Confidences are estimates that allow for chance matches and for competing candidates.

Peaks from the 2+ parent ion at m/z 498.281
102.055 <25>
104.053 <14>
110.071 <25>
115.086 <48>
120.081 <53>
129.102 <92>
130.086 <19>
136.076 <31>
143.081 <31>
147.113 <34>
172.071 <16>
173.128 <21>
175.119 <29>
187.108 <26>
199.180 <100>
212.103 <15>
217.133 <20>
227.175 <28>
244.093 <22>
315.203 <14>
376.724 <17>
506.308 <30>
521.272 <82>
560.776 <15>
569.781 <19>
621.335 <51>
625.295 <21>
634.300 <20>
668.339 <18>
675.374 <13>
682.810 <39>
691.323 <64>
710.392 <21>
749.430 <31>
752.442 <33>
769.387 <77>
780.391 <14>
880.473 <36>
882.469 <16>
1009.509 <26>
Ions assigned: 120.081 Imm-F | 129.102 y1-H2O | 130.086 y1-NH3 | 136.076 Imm-Y | 147.113 y1 | 199.180 a2 | 227.175 b2 | 521.272 y4 | 668.339 y5 | 769.387 y6 | 882.469 y7
Likeliest peptide: IITFPNYK
Assignment confidence: firm
Theoretical neutral mass: 994.5488 Da | Share of listed intensity explained: 42% | Bond coverage: 5 of 7 | Stretches of unproven order: P5-Y7
Likely interfering peptide: INEEEMKDAFLR/3 at m/z 498.91, with 175.119 y1 | 506.308 y4 | 621.335 y5 | 749.430 y6 | 880.473 y7 | 1009.509 y8

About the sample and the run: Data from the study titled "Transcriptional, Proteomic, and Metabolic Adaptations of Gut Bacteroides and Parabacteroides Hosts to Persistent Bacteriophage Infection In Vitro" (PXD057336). The proteins underwent trypsin digestion. Run on Orbitrap Exploris 480, fragmented with HCD.